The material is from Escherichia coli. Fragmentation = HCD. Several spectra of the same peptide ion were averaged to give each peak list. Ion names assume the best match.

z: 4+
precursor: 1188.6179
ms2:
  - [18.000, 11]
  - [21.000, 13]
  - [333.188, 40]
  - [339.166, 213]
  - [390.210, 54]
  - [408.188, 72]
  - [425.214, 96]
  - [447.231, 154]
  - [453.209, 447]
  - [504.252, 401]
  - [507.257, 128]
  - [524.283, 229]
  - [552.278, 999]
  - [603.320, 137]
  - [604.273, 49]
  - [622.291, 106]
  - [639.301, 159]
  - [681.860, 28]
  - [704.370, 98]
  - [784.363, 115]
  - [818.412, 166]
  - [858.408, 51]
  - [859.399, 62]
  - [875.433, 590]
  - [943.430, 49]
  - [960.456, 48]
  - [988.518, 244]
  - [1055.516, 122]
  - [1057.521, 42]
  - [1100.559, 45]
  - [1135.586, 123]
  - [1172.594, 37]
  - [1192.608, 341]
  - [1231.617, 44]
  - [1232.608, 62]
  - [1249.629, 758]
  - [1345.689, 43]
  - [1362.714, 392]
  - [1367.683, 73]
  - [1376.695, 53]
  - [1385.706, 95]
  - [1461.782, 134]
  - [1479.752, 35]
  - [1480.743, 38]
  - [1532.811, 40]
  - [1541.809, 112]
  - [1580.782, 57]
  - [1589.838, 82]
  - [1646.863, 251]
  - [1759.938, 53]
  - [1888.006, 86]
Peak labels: 333.19 y3 +TGR; 390.21 y4 +G; 447.23 y5 +G; 504.25 y6 +G; 603.32 y7 +V; 704.37 y8 +T; 818.41 y9 +N; 875.43 y10 +G; 988.52 y11 +L; 1135.59 y12 +F; 1192.61 y13 +G; 1249.63 y14 +G; 1362.71 y15 +L; 681.86 y15 2+; 1461.78 y16 +V; 1532.81 y17 +A; 1589.84 y18 +G; 1646.86 y19 +G; 1759.94 y20 +I; 1888.01 y22 +GA; 339.17 b3 +Q[Gln->pyro-Glu]VQ; 453.21 b4 +N; 552.28 b5 +V; 859.40 b8 +SYG; 1172.59 b11 +TIV; 1385.71 b13 +NV; 1541.81 b14 +R; 858.41 y10-NH3; 1231.62 y14-H2O; 1232.61 y14-NH3; 1345.69 y15-NH3; 784.36 b7-H2O; 1055.52 b10-H2O; 425.21 a4; 524.28 a5
Sequence: Q[Gln->pyro-Glu]VQNVSYGTIVNVRPVQIQGGDDSNVIGAIGGAVLGGFLGNTVGGGTGR (99%)
Chemical formula: C205H332N62O68 | Monoisotopic mass: 4750.4427 Da | From protein: Outer membrane lipoprotein SlyB (slyB, P0A905) | Protein positions: 36-84